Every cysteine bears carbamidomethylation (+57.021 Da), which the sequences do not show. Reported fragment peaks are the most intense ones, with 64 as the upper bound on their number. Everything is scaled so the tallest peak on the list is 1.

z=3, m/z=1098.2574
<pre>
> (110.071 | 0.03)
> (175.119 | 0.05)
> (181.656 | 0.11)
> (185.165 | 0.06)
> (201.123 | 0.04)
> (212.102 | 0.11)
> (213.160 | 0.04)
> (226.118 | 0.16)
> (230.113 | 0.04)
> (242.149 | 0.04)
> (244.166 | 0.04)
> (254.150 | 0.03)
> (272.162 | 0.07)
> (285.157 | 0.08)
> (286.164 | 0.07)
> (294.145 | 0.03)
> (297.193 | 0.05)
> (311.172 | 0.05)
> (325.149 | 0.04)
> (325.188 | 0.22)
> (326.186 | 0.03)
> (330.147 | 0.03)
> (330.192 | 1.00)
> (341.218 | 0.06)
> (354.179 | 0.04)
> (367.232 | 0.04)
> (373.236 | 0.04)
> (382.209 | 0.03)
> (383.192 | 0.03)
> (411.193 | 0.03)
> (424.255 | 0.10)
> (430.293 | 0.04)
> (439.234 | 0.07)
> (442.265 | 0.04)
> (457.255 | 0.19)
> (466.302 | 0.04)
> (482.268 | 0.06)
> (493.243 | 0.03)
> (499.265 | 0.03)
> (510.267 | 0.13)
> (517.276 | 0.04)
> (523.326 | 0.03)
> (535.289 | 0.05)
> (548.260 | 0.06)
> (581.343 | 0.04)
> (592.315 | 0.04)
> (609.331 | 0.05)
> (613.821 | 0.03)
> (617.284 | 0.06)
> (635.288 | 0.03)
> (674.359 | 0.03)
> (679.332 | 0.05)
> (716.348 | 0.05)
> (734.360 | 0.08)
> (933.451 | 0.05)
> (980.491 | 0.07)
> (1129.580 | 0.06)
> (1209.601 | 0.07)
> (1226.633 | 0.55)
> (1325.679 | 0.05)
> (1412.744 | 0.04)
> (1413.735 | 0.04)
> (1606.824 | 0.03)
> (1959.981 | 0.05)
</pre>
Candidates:
- VLQTVALPQVNAVPQQGHSVPPVMQAAAAASGR	90%
Modifications: none
Elemental formula: C143H238N44O43S
Mass error: -0.2 ppm
Explained intensity: 46%
Taxon: Mycobacterium tuberculosis
Precursor neutral mass: 3291.750 Da
Order not fixed by the main ion series: V1-L2, V5-V13, P14-Q16, G17-H18, P22-V23, M24-Q25, A26-G32
Peak annotations: 1226.633: y13, 325.188: int. PQV, 510.267: int. PQVNA, 212.102: int. AAS-H2O, 424.255: b4-H2O, 285.157: int. VNA, 272.162: int. TVA, 1209.601: y13-NH3, 980.491: y20++, 341.218: b3, 548.260: int. PQQGH, 185.165: a2, 1129.580: y12, 933.451: y10, 1959.981: y20, 1325.679: y14, 175.119: y1, 609.331: int. PQVNAV, 230.113: int. AAS, 1412.744: y15, 213.160: b2, 354.179: int. PQQ, 442.265: b4, 523.326: b5-H2O, 635.288: int. PQQGHS, 382.209: int. NAVP, 254.150: int. TVA-H2O, 1606.824: y17, 110.071: H immonium, 674.359: y8, 613.821: y13++

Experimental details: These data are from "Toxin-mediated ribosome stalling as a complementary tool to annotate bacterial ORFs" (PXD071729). The sample was taken from Mycobacterium tuberculosis H37Rv. The peptides come from proteins digested with trypsin. MS instrument: Orbitrap Eclipse.